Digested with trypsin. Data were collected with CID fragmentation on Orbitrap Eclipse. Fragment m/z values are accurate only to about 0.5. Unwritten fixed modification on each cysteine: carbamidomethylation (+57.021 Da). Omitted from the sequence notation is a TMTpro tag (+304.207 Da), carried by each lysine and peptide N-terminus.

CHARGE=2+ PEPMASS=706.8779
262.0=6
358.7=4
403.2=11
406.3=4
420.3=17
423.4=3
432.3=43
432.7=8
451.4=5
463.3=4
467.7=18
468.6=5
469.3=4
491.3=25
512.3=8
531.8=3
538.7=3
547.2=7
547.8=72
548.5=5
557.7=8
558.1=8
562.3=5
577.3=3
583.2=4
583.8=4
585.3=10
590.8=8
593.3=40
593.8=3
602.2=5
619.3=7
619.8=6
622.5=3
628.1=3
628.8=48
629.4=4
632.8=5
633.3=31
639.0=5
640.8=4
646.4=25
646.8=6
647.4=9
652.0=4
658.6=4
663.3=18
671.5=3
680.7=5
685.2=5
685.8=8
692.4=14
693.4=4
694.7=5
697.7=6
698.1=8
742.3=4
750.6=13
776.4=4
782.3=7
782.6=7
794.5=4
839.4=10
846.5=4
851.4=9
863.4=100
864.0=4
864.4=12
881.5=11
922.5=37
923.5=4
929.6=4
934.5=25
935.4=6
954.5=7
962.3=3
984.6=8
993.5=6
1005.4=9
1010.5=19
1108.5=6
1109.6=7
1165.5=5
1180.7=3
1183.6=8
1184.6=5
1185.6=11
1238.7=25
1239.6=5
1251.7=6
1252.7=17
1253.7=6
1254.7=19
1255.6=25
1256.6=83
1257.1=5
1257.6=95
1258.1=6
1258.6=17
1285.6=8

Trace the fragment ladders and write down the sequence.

Precursor neutral mass is 1411.741 Da (m/z 706.8779, charge state 2+).

The y series goes from the C-terminus, and its starting value is water plus a proton (19.018):
y? 403.2: +384.2 = a stretch of undetermined residues
y? 794.5: +391.3 = a stretch of undetermined residues
y? 851.4: +56.9 = G
y? 922.5: +71.1 = A
From the last y ion to the whole peptide (MH+): 490.2 = W with the terminal +304.21

b series | from N-terminus | start H+ (1.007):
b1 491.3: +490.3 = W with the terminal +304.21
b2 562.3: +71.0 = A
b3 619.3: +57.0 = G
b5 881.5: +262.2 = possibly D + F, or D + M(+15.99), or M + M, or V + Y
b6 1010.5: +129.0 = E
b7 1109.6: +99.1 = V
b8 1238.7: +129.1 = E
Last b -> MH+ - H2O (whole peptide): 156.0 = R

Together the steps give WAG{262.2}EVER, with each open stretch written as its mass.

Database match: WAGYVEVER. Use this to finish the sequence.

YV weighs 262.132, for the gap of 262.2.
The peptide's calculated mass is 1411.742 Da.

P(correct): 0.99
Matched peaks: 403.2 [y3 +VER] | 794.5 [y6 +YVE] | 851.4 [y7 +G] | 922.5 [y8 +A] | 491.3 [b1 +W] | 562.3 [b2 +A] | 619.3 [b3 +G] | 881.5 [b5 +YV] | 1010.5 [b6 +E] | 1109.6 [b7 +V] | 1238.7 [b8 +E] | 776.4 [y6-H2O] | 863.4 [b5-H2O] | 463.3 [a1] | 923.5 [y8 isotope] | 1239.6 [b8 isotope]